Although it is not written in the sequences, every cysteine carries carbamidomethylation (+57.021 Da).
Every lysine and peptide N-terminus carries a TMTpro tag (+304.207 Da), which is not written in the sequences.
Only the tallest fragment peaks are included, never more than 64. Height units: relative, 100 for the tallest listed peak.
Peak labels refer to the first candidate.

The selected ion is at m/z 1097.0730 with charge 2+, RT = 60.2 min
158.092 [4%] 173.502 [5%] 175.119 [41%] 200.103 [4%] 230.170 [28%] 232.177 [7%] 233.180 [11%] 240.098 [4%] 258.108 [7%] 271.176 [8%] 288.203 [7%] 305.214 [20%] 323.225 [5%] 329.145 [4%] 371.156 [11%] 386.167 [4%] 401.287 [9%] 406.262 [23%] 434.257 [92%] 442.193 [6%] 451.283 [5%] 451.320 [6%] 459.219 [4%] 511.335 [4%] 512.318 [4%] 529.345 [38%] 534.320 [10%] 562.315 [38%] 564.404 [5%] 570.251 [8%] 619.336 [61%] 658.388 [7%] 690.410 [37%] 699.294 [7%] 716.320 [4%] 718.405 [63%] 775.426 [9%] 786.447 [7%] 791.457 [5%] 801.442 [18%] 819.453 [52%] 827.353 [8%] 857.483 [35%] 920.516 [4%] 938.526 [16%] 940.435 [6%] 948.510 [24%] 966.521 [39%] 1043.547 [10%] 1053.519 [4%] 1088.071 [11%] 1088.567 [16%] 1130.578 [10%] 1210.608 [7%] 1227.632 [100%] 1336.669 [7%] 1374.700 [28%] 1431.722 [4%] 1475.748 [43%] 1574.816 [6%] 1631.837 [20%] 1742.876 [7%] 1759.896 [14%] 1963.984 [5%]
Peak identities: y1 +R (175.119) | y2 +I (288.203) | y3 +L (401.287) | y4 +Q (529.345) | y5 +E (658.388) | y6 +Q (786.447) | y7 +A (857.483) | y9 +GE (1043.547) | y10 +S (1130.578) | y11 +P (1227.632) | y12 +F (1374.700) | y13 +T (1475.748) | y14 +V (1574.816) | y15 +G (1631.837) | y16 +Q (1759.896) | b1 +E (434.257) | b2 +Q (562.315) | b3 +G (619.336) | b4 +V (718.405) | b5 +T (819.453) | b6 +F (966.521) | b10 (1336.669) | y1-NH3 (158.092) | y2-NH3 (271.176) | y4-H2O (511.335) | y4-NH3 (512.318) | y11-NH3 (1210.608) | y16-NH3 (1742.876) | b5-H2O (801.442) | b6-H2O (948.510) | a1 (406.262) | a2 (534.320) | a4 (690.410) | a5 (791.457) | a6 (938.526) | precursor-H2O++ (1088.071) | precursor-NH3++ (1088.567) | internal-AQ (200.103) | internal-QE-H2O (240.098) | internal-QE (258.108) | internal-EAQ (329.145) | internal-PSGE (371.156) | internal-QEQ (386.167) | internal-PSGEA (442.193) | internal-PSGEAQ (570.251) | intact tag (305.214)
Candidates:
#1 EQGVTFPSGEAQEQLIR (99%)
Molecular formula: C89[13C]7H154N24[15N]2O32
Theoretical neutral mass: 2192.1398 Da
Error: -3.8 ppm
Protein match: Fatty acid synthase (Fasn, P12785)
Species: Rattus norvegicus
Stretches of unproven order: G9-E10

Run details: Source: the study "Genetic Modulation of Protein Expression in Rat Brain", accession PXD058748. The biological material was derived from Rattus norvegicus. Conditions of this sample: material: whole brain. Proteins were subjected to digestion with trypsin. Recorded with HCD fragmentation (instrument: Orbitrap Fusion).